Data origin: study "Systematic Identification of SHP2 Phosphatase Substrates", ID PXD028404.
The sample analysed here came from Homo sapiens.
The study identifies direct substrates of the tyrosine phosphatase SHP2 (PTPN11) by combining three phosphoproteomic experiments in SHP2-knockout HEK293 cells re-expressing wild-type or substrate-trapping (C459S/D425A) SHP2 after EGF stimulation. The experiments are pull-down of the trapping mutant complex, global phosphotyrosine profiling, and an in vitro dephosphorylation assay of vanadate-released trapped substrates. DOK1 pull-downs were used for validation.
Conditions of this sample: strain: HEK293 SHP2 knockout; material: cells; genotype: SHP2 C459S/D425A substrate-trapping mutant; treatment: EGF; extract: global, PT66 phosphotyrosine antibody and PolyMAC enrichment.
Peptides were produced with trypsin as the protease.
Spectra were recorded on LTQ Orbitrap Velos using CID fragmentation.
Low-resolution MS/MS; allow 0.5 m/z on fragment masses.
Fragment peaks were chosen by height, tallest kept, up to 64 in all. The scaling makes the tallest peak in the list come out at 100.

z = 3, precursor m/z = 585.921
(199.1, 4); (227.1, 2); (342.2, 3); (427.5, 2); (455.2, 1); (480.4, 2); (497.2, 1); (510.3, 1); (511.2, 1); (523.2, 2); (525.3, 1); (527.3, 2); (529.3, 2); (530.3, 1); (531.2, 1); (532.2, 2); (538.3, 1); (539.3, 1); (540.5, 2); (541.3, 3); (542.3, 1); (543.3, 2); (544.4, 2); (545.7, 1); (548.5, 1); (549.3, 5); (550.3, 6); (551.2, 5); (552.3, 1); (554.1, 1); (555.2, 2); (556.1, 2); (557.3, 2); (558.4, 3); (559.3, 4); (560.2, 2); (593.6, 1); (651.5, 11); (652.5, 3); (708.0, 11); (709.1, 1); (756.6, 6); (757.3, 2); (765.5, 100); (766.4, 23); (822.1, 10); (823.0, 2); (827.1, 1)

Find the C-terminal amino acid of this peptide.
K = lysine.

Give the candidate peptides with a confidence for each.
  LLDIDETEY[Phospho]HADGGK, probability 98%

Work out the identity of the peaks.
651.5 -> y11++; 708.0 -> y12++; 765.5 -> y13++; 822.1 -> y14++; 227.1 -> b2+; 342.2 -> b3+; 199.1 -> a2+

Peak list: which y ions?
y11, y12, y13 and y14.